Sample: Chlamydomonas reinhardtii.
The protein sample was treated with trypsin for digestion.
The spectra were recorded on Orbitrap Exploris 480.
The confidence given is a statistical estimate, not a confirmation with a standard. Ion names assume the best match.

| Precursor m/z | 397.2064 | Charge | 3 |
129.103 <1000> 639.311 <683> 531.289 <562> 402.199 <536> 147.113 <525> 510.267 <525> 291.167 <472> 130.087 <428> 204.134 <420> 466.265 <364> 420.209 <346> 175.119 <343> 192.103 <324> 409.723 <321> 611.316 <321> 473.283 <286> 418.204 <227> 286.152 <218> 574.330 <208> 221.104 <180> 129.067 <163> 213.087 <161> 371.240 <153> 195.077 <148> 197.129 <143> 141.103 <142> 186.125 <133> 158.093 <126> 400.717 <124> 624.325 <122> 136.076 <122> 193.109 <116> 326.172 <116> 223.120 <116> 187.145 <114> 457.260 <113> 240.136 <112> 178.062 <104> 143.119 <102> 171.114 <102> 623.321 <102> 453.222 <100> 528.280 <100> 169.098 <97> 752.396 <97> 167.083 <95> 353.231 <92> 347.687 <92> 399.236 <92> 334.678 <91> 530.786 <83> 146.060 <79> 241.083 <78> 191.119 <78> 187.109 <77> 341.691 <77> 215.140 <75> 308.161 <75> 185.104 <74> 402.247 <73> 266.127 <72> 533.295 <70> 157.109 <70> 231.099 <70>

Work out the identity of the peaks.
y1 +K: 147.113
y2 +G: 204.134
y3 +S: 291.167
y4 +E: 420.209
y5 +I: 533.295
y7^2 +RE: 409.723
y8^2 +I: 466.265
y9^2 +E: 530.786
b4: 528.280
y1-H2O: 129.103
y1-NH3: 130.087
y2-H2O: 186.125
y2-NH3: 187.109
y4-H2O: 402.199
y7-H2O^2: 400.717
y8-H2O^2: 457.260
b2-H2O: 241.083
b4-H2O: 510.267
b5-H2O: 639.311
b6-H2O: 752.396
a2: 231.099
internal RE: 286.152
internal EIR: 399.236

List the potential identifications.
EEIREIESGK, probability 0.99

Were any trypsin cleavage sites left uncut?
missed=1; after R4.

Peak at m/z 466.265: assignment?
m/z 466.265 is labelled y8^2, which refers to the last 8 residues (IREIESGK), charge 2+.

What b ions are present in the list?
b4.

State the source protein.
Glycine cleavage system P protein (CHLRE_12g534800v5, A8IVM9), residues 953 to 962.